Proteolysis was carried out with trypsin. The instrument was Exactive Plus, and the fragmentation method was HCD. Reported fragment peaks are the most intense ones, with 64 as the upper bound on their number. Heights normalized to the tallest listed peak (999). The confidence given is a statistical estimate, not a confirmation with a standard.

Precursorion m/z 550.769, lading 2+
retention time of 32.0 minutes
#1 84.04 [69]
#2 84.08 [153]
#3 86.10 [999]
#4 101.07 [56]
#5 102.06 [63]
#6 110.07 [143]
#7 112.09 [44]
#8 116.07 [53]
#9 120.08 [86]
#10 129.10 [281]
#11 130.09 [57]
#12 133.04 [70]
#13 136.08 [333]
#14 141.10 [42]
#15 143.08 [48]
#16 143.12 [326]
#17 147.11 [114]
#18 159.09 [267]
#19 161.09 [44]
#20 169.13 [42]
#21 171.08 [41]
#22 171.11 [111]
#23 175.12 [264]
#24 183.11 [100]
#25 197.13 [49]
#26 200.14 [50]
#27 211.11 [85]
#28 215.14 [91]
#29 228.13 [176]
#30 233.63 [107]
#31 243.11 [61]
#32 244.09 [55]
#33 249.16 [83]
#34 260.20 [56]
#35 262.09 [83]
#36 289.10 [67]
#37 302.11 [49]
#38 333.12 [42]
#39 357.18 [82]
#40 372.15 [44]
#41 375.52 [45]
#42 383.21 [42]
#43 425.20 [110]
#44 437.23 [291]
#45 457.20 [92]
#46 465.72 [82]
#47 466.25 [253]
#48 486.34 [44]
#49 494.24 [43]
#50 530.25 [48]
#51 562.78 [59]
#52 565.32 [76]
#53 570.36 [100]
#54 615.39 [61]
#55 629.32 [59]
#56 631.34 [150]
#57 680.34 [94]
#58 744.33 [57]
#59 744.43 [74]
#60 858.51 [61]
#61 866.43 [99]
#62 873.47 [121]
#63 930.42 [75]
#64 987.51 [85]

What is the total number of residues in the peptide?
A total of 9 residues.

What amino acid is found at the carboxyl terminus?
Arginine [R].

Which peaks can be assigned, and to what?
175.12 (y1) | 383.21 (y3) | 530.25 (y4) | 629.32 (y5) | 930.42 (y7) | 465.72 (y7++) | 171.11 (b2) | 466.25 (y4-CH4SO) | 565.32 (y5-CH4SO) | 680.34 (y6-CH4SO) | 866.43 (y7-CH4SO) | 457.20 (y7-NH3++) | 143.12 (a2) | 110.07 (immonium H) | 112.09 (immonium R-NH3) | 159.09 (immonium W)

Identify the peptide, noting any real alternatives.
AVWDVM(ox)HAR [99%]